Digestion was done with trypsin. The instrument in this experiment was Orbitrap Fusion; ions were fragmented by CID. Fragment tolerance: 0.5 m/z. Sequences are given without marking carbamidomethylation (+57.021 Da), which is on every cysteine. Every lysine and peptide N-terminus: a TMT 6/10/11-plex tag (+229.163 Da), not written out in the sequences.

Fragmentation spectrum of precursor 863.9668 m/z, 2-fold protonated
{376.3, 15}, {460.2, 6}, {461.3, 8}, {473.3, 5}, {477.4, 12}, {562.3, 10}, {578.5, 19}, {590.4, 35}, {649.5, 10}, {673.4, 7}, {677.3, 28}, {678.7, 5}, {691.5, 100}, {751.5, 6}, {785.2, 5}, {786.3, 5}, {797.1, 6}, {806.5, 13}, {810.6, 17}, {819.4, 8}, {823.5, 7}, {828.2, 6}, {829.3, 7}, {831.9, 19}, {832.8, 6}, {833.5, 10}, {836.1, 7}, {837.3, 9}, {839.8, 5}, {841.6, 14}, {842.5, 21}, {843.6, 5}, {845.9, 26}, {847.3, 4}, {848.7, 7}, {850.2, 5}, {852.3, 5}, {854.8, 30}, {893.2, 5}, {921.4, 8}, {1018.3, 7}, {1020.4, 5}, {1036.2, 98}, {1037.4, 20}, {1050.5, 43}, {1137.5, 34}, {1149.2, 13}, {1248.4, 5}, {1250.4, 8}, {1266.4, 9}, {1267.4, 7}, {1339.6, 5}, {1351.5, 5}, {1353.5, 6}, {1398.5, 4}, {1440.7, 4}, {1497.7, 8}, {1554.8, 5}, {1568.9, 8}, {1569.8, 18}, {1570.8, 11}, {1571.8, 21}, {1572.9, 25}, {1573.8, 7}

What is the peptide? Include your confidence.
GSSESPFDLTTK (almost certain)

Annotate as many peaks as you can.
- y1, 376.3
- y2-NH3, 460.2
- b3, 461.3
- y2, 477.4
- a4, 562.3
- y3, 578.5
- b4, 590.4
- a5, 649.5
- y4-H2O, 673.4
- b5, 677.3
- y4, 691.5
- y5, 806.5
- parent-H2O 2+, 854.8
- b7, 921.4
- b8, 1036.2
- b8 13C, 1037.4
- y7, 1050.5
- y8, 1137.5
- y9, 1266.4
- y9 13C, 1267.4
- b11, 1351.5
- y11, 1440.7